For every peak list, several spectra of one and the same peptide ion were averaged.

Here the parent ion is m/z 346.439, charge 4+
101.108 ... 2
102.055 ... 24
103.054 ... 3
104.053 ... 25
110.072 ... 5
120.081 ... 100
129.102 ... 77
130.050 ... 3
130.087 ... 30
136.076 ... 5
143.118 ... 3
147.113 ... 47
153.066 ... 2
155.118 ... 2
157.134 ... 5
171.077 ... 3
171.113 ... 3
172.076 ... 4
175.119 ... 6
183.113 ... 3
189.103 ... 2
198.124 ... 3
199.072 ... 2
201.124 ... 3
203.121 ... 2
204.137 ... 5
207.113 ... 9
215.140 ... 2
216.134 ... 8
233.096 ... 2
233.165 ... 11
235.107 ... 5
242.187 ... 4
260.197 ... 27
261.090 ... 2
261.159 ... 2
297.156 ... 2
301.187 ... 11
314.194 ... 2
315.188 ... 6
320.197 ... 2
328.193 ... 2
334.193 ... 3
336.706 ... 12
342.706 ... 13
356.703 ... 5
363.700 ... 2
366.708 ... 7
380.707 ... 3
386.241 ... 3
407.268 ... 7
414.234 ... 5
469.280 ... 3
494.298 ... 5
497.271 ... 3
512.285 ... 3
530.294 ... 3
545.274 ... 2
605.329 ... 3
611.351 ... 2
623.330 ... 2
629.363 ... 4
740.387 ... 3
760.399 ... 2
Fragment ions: 147.113 = y1 +K | 260.197 = y2 +I | 407.268 = y3 +F | 204.137 = y3++ | 494.298 = y4 +S | 216.134 = b2 +SK | 530.294 = b5 +GKE | 629.363 = b6 +V | 315.188 = b6++ | 760.399 = b7 +M | 380.707 = b7++ | 297.156 = b8+++ +E | 129.102 = y1-H2O | 130.087 = y1-NH3 | 242.187 = y2-H2O | 605.329 = y5-H2O | 198.124 = b2-H2O | 512.285 = b5-H2O | 611.351 = b6-H2O | 207.113 = int(SF-CO) | 233.096 = int(ME-CO) | 233.165 = int(FI-CO) | 235.107 = int(SF) | 261.090 = int(ME) | 261.159 = int(FI) | 414.234 = int(GKEV) | 101.108 = immonium K | 102.055 = immonium E | 104.053 = immonium M | 120.081 = immonium F
Call: SKGKEVMESFIK 99%
Molecular formula: C61H103N15O19S; Monoisotopic mass: 1381.7275 Da; Source protein: Galactofuranose-binding protein YtfQ (ytfQ, P39325)

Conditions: Sample from Escherichia coli. The spectra were recorded with HCD fragmentation.